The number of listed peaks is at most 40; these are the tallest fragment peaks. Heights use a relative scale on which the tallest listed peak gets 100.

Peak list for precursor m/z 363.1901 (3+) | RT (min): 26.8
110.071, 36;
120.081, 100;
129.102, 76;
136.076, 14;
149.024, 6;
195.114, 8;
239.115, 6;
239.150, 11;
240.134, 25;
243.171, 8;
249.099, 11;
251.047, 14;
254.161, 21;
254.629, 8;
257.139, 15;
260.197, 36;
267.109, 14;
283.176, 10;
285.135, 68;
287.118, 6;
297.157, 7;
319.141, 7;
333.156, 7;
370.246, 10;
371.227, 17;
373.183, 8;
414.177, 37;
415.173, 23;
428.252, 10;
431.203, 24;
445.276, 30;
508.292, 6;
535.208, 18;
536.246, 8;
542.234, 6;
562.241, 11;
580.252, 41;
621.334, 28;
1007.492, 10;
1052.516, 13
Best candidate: FHEQTGQKL
Match probability: 0.99
Not ruled out: none close
PTMs: none
Explained intensity: 50%
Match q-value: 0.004
Protein: Microtubule-actin cross-linking factor 1, isoforms 1/2/3/4/5 (MACF1, Q9UPN3)
Species: Homo sapiens
Matched peaks:
110.07 imm(H)
120.08 imm(F)
239.12 int. HE-CO
243.17 y2-NH3
249.10 int. HE-H2O
257.14 a2
260.20 y2
267.11 int. HE
285.14 b2
370.25 y3-H2O
371.23 y3-NH3
414.18 b3
428.25 y4-NH3
445.28 y4
542.23 b4

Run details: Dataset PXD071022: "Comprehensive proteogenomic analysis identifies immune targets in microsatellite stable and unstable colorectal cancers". Organism(s): Homo sapiens. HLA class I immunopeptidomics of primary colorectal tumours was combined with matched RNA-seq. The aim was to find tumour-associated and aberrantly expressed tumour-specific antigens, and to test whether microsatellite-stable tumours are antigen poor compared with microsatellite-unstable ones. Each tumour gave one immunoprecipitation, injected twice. Recorded for this sample: material: primary tumor tissue (colon); clinical group: colorectal adenocarcinoma; extract: HLA class I peptides (W6/32 immunoprecipitation). The peptides were measured without protease digestion. Instrument for these spectra: Orbitrap Ascend.